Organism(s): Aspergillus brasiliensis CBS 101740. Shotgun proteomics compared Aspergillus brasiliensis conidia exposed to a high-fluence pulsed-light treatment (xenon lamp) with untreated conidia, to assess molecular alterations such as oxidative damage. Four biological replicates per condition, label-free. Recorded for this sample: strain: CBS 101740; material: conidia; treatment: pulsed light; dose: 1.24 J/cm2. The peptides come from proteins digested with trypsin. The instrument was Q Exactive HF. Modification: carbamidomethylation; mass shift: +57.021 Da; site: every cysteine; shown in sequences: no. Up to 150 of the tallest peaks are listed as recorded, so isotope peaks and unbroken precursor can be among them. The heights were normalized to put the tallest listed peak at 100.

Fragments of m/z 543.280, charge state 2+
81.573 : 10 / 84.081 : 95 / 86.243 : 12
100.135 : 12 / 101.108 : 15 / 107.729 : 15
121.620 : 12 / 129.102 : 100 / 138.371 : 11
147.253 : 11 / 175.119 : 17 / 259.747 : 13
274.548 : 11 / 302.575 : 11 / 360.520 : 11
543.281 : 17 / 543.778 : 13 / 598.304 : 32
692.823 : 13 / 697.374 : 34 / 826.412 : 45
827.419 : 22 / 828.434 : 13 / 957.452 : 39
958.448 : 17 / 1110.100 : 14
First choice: KMEVSQHAR (99%)
Theoretical neutral mass: 1084.5448 Da | Bonds covered: 5 of 8 | Protein match: Ribosomal protein L37ae (ASPBRDRAFT_200346, A0A1L9U682) | Location: 28-36 | Species: Aspergillus brasiliensis | Measured neutral mass: 1084.545 Da | Stretches of unproven order: S5-A8
Ion assignments: 84.081 [imm K-17], 101.108 [a_1], 175.119 [y_1], 543.281 [prec^2+], 543.778 [prec^2+ M+1], 598.304 [y_5], 697.374 [y_6], 826.412 [y_7], 827.419 [y_7 M+1], 957.452 [y_8], 958.448 [y_8 M+1]